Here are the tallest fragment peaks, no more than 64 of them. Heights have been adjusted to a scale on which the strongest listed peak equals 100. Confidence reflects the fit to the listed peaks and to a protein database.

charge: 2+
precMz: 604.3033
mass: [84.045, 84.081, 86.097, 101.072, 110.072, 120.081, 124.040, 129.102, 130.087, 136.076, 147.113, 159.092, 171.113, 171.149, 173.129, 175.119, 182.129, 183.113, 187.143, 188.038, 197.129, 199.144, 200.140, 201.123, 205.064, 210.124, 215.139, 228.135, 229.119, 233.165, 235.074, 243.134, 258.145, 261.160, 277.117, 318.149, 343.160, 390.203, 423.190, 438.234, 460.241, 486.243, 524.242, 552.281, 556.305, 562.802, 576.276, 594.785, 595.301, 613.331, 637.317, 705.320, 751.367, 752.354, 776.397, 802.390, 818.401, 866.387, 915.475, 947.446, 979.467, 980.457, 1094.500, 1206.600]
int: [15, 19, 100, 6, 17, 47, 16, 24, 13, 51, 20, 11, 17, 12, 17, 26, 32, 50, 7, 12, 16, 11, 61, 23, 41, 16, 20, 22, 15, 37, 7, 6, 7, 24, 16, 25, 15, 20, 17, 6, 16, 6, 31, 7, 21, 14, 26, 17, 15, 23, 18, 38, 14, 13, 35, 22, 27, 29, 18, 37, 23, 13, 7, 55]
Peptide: IFEIEGESQR (prob. 95%)
Modified residues: none; Cleavages seen: 6 of 9; Protein match: Protein transport protein SEC13 (SMACR_00646, A0A8S8ZSZ9); Protein positions: 40-49; Species: Sordaria macrospora; Neutral mass: 1206.592 Da; Order not shown by the fragments: I1-F2, G6-E7, S8-Q9
Fragment ions: 175.12 = y1 | 576.28 = y5 | 705.32 = y6 | 947.45 = y8 | 261.16 = b2 | 390.20 = b3 | 818.40 = b7 | 233.17 = a2 | 595.30 = precursor-18^2+ | 84.05 = Imm-E-18 | 86.10 = Imm-L/I | 101.07 = Imm-Q | 120.08 = Imm-F

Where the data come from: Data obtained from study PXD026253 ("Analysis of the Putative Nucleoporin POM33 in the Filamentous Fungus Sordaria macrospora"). The biological source of the sample is Sordaria macrospora. The study asks which proteins interact with the putative nucleoporin POM33 in Sordaria macrospora, and whether it anchors the STRIPAK complex. TagRFP-T pulldowns from a POM33-TagRFP-T complemented deletion strain were compared with a free TagRFP-T control strain, with three biological replicates in two independent experiments, followed by label-free quantification. Sample conditions: material: mycelium; medium: biomalt maize medium (BMM), liquid; time: 3 days growth; extract: anti-TagRFP-T pulldown, in-gel tryptic digest. Proteins were subjected to digestion with trypsin. Run on Q Exactive HF. Multiply charged fragments may be listed at their singly charged m/z, since the data were charge-deconvoluted.